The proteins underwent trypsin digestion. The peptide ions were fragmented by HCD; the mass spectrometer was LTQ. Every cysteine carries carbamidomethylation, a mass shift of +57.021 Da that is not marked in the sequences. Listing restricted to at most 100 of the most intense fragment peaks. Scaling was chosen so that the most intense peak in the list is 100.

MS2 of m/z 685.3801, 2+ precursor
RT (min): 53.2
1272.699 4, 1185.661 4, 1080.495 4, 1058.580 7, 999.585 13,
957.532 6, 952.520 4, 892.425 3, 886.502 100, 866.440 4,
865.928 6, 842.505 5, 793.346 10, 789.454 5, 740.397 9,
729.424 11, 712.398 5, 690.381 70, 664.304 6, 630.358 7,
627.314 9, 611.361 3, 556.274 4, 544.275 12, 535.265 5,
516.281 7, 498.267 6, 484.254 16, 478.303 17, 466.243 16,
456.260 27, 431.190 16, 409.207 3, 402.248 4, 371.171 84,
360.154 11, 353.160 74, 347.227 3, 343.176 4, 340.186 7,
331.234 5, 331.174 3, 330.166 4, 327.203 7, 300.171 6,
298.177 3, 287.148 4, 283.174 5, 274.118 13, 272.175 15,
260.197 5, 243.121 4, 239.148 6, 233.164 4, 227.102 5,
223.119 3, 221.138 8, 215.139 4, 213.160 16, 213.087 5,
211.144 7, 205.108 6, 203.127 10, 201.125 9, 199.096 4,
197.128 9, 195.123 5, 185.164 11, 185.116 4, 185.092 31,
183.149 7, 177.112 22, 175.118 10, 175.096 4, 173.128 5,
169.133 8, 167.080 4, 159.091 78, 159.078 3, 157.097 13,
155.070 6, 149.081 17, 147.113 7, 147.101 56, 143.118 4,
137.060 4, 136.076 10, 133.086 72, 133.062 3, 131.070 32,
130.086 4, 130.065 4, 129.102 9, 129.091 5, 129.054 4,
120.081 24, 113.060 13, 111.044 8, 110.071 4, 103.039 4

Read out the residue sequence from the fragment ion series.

Precursor at m/z 685.3801 and 2+, hence neutral mass 1368.746 Da.

The y series goes from the C-terminus, and its starting value is water plus a proton (19.018):
y1 147.113: +128.095 = K
y2 260.197: +113.084 = L/I
y3 331.234: +71.037 = A
y4 478.303: +147.069 = F
y6 690.381: +212.078 = a gap that may be D + P (this step gives no order)
y7 789.454: +99.073 = V
y8 886.502: +97.048 = P
y9 999.585: +113.083 = L/I
y10 1185.661: +186.076 = W
y11 1272.699: +87.038 = S
Difference between MH+ and the last y ion: 97.05 = P

Series: b; read from: N-terminus; start: a proton (1.007):
b2 185.092: +184.085 = a gap that may be P + S (this step gives no order)
b3 371.171: +186.079 = W
b4 484.254: +113.083 = L/I

Combined: PSWLPV[gap 212.078]FALK. These steps give only the mass of each gap. L = Leu or Ile.

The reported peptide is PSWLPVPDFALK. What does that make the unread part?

212.078 Da is PD, whose residues add up to 212.080.
Calculated mass 1368.744 Da; observed 1368.746 Da.

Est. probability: 0.99
Peak identities:
120.081: Imm-F
129.102: y1-H2O
130.086: y1-NH3
147.113: y1
157.097: a2
159.091: Imm-W
167.080: b2-H2O
169.133: internal PV-CO
183.149: internal LP-CO
185.092: b2
197.128: internal PV
211.144: internal LP
213.087: internal PD
260.197: y2
272.175: internal WL-CO
274.118: internal SW
300.171: internal WL
331.234: y3
343.176: a3
353.160: b3-H2O
360.154: internal PDF
371.171: b3
409.207: internal PVPD
431.190: internal PDFA
456.260: a4
466.243: b4-H2O
478.303: y4
484.254: b4
544.275: internal PDFAL
556.274: internal PVPDF
627.314: internal PVPDFA
690.381: y6
789.454: y7
886.502: y8
999.585: y9
1185.661: y10
1272.699: y11